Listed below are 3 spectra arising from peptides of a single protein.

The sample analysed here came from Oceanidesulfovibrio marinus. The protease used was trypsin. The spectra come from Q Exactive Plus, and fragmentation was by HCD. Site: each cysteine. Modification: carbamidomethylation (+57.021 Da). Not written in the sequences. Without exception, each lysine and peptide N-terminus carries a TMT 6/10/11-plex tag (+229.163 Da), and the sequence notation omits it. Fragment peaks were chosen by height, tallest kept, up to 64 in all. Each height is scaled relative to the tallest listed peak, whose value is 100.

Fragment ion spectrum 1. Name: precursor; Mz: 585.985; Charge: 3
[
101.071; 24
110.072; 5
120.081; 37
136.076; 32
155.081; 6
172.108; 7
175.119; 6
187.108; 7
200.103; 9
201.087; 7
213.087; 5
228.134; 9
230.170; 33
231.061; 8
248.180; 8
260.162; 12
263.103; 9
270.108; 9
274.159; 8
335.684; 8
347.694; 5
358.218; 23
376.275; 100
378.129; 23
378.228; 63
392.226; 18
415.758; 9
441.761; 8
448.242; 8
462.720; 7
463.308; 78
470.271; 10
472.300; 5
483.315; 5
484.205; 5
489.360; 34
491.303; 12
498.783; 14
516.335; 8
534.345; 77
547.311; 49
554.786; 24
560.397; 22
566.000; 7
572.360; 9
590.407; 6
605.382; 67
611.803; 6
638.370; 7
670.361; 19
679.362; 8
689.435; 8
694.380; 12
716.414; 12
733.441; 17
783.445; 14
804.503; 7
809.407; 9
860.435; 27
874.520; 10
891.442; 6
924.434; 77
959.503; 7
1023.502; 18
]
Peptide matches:
1) M(+15.99)AVFDDVQAASK - confident, 99%
Assigned peaks: immonium Q = 101.071; immonium F = 120.081; int. QA-CO = 172.108; int. QA = 200.103; int. VQ = 228.134; tag ion = 230.170; int. DD = 231.061; int. FD = 263.103; y5-H2O^2 = 358.218; y1 = 376.275; int. FDD = 378.129; b2 = 448.242; y2 = 463.308; b3-CH4SO = 483.315; y3-H2O = 516.335; y3 = 534.345; b3 = 547.311; y4 = 605.382; b4 = 694.380; y5-NH3 = 716.414; y5 = 733.441; b5 = 809.407; b6-CH4SO = 860.435; b6 = 924.434; b7-CH4SO = 959.503; b7 = 1023.502

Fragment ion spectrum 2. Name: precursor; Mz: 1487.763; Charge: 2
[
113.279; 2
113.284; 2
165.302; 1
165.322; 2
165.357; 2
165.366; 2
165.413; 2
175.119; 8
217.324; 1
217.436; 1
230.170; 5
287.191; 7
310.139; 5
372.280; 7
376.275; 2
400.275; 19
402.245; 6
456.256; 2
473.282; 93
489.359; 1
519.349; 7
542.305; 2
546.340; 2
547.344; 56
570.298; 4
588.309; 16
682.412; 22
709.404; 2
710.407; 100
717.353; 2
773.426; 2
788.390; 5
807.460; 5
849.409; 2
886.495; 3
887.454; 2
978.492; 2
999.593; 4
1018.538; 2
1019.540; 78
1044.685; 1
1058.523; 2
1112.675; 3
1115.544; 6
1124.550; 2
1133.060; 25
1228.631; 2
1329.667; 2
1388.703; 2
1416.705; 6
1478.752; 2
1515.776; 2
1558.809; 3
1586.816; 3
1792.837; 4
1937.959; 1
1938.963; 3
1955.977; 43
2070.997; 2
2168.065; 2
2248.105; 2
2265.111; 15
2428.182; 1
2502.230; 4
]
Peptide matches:
1) GLFYPPDPGSQAVSTLGGNVAEN(+0.98)AGGLR - confident, 99%
Assigned peaks: y1 = 175.119; tag ion = 230.170; b1 = 287.191; int. PPD = 310.139; a2 = 372.280; b2 = 400.275; y4 = 402.245; y5-NH3 = 456.256; y5 = 473.282; a3 = 519.349; b3 = 547.344; y6 = 588.309; a4 = 682.412; b4 = 710.407; y7 = 717.353; y8 = 788.390; b5 = 807.460; b6-H2O = 886.495; y9 = 887.454; y21^2 = 978.492; b7 = 1019.540; y11 = 1058.523; y12 = 1115.544; y24-NH3^2 = 1124.550; y24^2 = 1133.060; y13 = 1228.631; y14 = 1329.667; b11 = 1388.703; y15 = 1416.705; p-H2O^2 = 1478.752; y16 = 1515.776; b13 = 1558.809; y17 = 1586.816; y21-H2O = 1937.959; y21-NH3 = 1938.963; y21 = 1955.977; y22 = 2070.997; y23 = 2168.065; y24 = 2265.111; y25 = 2428.182; b23 = 2502.230

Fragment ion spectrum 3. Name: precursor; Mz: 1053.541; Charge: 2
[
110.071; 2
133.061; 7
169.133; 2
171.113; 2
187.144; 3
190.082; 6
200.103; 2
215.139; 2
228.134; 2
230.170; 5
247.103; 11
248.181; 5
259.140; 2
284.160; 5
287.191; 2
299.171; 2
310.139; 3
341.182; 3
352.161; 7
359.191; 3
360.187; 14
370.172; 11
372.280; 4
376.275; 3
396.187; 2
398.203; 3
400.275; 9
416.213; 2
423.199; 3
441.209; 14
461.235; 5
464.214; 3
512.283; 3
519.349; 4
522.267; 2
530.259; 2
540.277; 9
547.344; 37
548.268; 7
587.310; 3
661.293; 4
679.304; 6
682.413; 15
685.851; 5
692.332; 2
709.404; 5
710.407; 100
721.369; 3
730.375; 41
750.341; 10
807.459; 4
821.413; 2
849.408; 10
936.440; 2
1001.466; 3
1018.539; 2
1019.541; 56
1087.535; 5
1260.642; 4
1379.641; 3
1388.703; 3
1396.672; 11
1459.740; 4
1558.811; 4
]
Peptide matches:
1) GLFYPPDPGSQAVSTLGGN - confident, 99%
Assigned peaks: y1 = 133.061; int. AV = 171.113; int. TL-CO = 187.144; y2 = 190.082; int. QA = 200.103; int. TL = 215.139; int. LGG = 228.134; tag ion = 230.170; y3 = 247.103; b1 = 287.191; int. QAV = 299.171; int. PPD = 310.139; int. AVST = 359.191; y4 = 360.187; int. PGSQ = 370.172; a2 = 372.280; b2 = 400.275; int. PGSQA = 441.209; y5 = 461.235; int. PPDPG = 464.214; a3 = 519.349; y6-H2O = 530.259; int. PGSQAV = 540.277; b3 = 547.344; y6 = 548.268; a4 = 682.413; b4 = 710.407; b5 = 807.459; b7 = 1019.541; y12 = 1087.535; b10 = 1260.642; y15-NH3 = 1379.641; b11 = 1388.703; y15 = 1396.672; b12 = 1459.740; b13 = 1558.811

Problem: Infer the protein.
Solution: FAD-binding protein (DQK91_10490, A0A6P1ZFW2).

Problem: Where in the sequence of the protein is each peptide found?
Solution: GLFYPPDPGSQAVSTLGGN (126-144), GLFYPPDPGSQAVSTLGGNVAENAGGLR (126-153), MAVFDDVQAASK (224-235).

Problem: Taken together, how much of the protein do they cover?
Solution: 40 of 463 amino acid residues (9%).